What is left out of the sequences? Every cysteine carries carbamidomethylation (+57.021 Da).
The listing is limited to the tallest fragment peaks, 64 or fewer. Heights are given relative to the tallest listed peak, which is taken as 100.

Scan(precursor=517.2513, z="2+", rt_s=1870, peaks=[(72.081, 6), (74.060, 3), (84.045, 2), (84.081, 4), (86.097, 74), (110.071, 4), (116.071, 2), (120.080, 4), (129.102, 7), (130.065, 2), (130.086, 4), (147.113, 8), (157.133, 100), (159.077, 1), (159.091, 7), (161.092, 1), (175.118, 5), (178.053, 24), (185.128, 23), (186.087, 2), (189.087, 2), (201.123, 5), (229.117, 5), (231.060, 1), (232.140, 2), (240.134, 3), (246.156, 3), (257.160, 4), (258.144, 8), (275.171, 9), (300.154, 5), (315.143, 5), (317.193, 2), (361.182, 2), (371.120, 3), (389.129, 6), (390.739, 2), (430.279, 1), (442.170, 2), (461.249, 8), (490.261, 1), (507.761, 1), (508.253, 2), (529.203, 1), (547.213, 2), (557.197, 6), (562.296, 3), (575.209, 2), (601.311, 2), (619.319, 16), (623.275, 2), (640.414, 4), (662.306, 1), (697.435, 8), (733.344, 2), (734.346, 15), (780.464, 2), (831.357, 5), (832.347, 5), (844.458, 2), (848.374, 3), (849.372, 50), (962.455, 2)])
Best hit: ALDDGTWQK
How sure: near certain, 99%
Not ruled out: none close
Modified residues: none; Monoisotopic mass: 1032.4876 Da; Explained intensity: 78%; Protein: ABC transporter substrate-binding protein (RAM_12015, A0A9R0NUI9); Protein positions: 279-287; Taxon: Amycolatopsis mediterranei; Observed mass: 1032.488 Da; Order not shown by the fragments: none
Identified fragments: 74.06 imm. T, 84.05 imm. Q-NH3, 84.08 imm. K-NH3, 86.10 imm. L/I, 129.10 y1-H2O, 130.09 y1-NH3, 147.11 y1, 157.13 a2, 159.08 int(GT), 159.09 imm. W, 185.13 b2, 201.12 int(LD-CO), 229.12 int(LD), 231.06 int(DD), 257.16 y2-H2O, 258.14 y2-NH3, 275.17 y2, 300.15 b3, 315.14 int(WQ), 389.13 int(DDGT), 461.25 y3, 562.30 y4, 601.31 y5-H2O, 619.32 y5, 734.35 y6, 831.36 y7-H2O, 832.35 y7-NH3, 849.37 y7, 962.46 y8

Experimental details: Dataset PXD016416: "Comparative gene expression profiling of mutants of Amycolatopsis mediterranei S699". The sample is from Amycolatopsis mediterranei S699. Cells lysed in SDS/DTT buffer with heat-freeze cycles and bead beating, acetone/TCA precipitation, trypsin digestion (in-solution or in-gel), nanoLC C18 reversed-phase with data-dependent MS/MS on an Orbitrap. Experimental condition: material: cells. The proteins underwent trypsin digestion. Tandem mass spectra were obtained on Q Exactive.